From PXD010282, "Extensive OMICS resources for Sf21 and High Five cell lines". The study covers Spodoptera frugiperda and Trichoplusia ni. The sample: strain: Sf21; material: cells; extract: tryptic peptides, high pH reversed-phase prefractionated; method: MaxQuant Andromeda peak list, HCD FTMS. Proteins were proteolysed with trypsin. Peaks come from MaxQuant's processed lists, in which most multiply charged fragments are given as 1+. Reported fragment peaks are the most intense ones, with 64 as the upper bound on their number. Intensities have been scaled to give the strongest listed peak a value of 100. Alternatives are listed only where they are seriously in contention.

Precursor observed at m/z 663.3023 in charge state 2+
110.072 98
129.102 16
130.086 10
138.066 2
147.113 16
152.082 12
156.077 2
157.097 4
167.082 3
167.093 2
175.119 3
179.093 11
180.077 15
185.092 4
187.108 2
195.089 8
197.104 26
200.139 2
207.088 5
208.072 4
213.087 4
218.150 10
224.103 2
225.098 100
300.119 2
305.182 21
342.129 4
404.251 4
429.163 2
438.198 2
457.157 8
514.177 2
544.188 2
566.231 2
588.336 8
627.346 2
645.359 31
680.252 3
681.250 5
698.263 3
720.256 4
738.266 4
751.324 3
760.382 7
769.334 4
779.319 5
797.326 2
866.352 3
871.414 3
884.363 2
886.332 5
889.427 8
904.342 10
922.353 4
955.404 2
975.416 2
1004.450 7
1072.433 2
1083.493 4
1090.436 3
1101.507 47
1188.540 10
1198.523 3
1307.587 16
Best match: HSPDEDGPSVSAK
Assignment confidence: almost certain, 99%
Mods: none | Formula: C54H84N16O23 | Theoretical neutral mass: 1324.5895 Da | Cleavages seen: 11 of 12 | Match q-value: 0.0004 | Neutral mass: 1324.590 Da | Residues whose order the peaks leave open: P8-S9
Peaks accounted for: immonium H 110.072 | y1-H2O 129.102 | y1-NH3 130.086 | y1 147.113 | internal SP-CO 157.097 | internal SP-H2O 167.082 | internal SP 185.092 | internal SV 187.108 | a2 197.104 | y2-H2O 200.139 | b2-H2O 207.088 | internal PD 213.087 | y2 218.150 | b2 225.098 | internal SPD 300.119 | y3 305.182 | internal PDE 342.129 | y4 404.251 | internal SPDE 429.163 | internal PDED 457.157 | internal PDEDG 514.177 | y6 588.336 | y7-H2O 627.346 | y7 645.359 | b6 681.250 | b7-H2O 720.256 | b7 738.266 | y8 760.382 | y9-H2O 871.414 | y9 889.427 | b9-H2O 904.342 | b9 922.353 | y10 1004.450 | y11-H2O 1083.493 | b11-H2O 1090.436 | y11 1101.507 | y12 1188.540